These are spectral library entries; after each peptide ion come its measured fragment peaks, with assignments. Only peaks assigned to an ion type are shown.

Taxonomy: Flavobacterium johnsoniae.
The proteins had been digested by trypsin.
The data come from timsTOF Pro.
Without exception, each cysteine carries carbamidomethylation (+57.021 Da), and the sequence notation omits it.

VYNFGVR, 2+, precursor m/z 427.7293
319.138/3 [internal NFG]
331.209/14 [y3]
419.222/5 [p-NH3(2+)]
478.276/13 [y4]
575.289/25 [y5-NH3]
592.325/100 [y5]
738.367/8 [y6-NH3]
755.385/82 [y6]
Assignment confidence: confident

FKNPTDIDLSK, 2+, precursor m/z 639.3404
258.157/5 [b2-H2O]
276.172/15 [b2]
347.230/3 [y3]
372.201/2 [b3-H2O]
390.215/30 [b3]
444.738/5 [y8(2+)]
462.255/4 [y4]
575.343/5 [y5]
630.828/7 [p-NH3(2+)]
791.414/9 [y7]
888.468/100 [y8]
931.449/3 [b8]
984.495/5 [y9-H2O]
1002.510/72 [y9]
1130.610/22 [y10]
1131.565/3 [b10]
1277.674/84 [p]
Assignment confidence: confident

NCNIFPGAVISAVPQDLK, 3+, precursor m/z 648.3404
228.134/3 [internal NI]
275.086/3 [b2]
357.213/4 [y3-H2O]
375.219/8 [y3]
389.124/4 [b3]
454.232/13 [internal PQDL]
502.206/38 [b4]
600.333/100 [y5]
632.245/3 [b5-NH3]
699.403/15 [y6]
770.439/11 [y7]
803.350/13 [b7]
857.359/16 [b8-NH3]
857.477/84 [y8]
874.392/15 [b8]
970.560/17 [y9]
973.464/28 [b9]
1069.618/3 [y10]
Assignment confidence: confident